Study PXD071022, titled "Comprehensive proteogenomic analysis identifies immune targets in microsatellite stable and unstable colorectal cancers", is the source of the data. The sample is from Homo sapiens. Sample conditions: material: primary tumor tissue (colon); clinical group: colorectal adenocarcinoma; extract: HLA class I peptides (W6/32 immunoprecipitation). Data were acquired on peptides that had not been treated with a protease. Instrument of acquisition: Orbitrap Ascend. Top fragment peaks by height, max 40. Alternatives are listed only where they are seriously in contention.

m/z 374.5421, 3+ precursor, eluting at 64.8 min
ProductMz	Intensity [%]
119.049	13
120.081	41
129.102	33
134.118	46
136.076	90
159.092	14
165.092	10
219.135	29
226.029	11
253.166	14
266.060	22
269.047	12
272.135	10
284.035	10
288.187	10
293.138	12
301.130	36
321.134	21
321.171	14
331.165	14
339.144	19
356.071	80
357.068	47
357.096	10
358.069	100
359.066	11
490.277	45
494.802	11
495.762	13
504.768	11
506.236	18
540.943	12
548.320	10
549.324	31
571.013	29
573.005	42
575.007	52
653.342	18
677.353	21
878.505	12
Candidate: IRYGLYHSL 99%
Modified residues: none | Chemical formula: C53H80N14O13 | Theoretical neutral mass: 1120.6029 Da | Precursor error: +1.4 ppm | Intensity explained: 19% | Cleavages seen: 4 of 8 | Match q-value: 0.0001
Assigned peaks:
136.08,immonium Y
490.28,b4
219.14,y2
253.17,b2-17
495.76,b8^2+
504.77,y8^2+